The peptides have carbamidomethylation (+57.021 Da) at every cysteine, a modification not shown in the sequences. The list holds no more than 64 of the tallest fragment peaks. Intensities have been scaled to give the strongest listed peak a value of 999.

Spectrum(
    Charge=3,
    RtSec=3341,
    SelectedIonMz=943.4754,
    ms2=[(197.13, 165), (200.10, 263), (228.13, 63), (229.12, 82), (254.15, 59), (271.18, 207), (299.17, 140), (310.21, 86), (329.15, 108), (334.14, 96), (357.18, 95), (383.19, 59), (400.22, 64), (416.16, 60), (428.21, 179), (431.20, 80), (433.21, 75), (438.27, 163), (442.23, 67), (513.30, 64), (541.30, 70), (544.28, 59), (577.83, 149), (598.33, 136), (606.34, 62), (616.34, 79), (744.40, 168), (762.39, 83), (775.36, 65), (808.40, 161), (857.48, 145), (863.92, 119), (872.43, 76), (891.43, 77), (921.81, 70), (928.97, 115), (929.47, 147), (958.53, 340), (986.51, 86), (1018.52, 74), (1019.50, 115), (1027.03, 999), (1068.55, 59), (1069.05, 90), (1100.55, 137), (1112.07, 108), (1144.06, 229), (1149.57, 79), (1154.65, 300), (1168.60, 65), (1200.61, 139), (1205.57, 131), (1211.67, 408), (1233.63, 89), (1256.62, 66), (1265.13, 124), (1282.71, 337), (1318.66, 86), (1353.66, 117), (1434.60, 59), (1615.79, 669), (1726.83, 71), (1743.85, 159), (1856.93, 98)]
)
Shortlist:
* LNEADVAFDDTANGIAGPVTLQDQVVR 0.90
Mods: none | Error: +2.0 ppm | Matched intensity: 31% | Bond coverage: 10 of 26 | Protein: Flagellin (fliC, Q0JYN2) | Residues: 261-287 | Organism: Cupriavidus necator | Measured neutral mass: 2827.404 Da | Residues whose order the peaks leave open: L1-N2, D5-I15, P18-V19, D23-R27
Peak identities:
* 1211.67 = y11
* 958.53 = y8
* 1282.71 = y12
* 1154.65 = y10
* 428.21 = b4
* 744.40 = y6
* 577.83 = y10++
* 857.48 = y7
* 598.33 = y5-H2O
* 334.14 = int. AFD
* 357.18 = b3
* 616.34 = y5
* 433.21 = int. DVAF
* 442.23 = int. DQVV
* 400.22 = a4
* 228.13 = b2
* 606.34 = y11++
* 254.15 = int. GPV
Probable second peptide in the scan: AGAVELSM(+15.99)PVIQPAELWQETGRWDK, 3+, precursor 943.14. Ions: b3 200.10, b4 299.17, b6 541.30, y6 762.39, b8 775.36, y7 891.43, y8 1019.50, y9 1205.57, y10 1318.66, y13 1615.79, y14 1743.85, y15 1856.93

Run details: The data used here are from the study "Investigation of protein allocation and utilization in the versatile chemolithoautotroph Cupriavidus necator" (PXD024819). The sample under study is from Cupriavidus necator H16. Experimental condition: strain: H16 (DSM 428); genome: GCA_000009285.2; material: whole cells; setting: chemostat steady state; medium: minimal medium, ammonium limitation (fructose carbon source); dilution rate: 0.20 per hour. Digestion was done with trypsin. Instrument used: Q Exactive HF. Fragmentation used: HCD.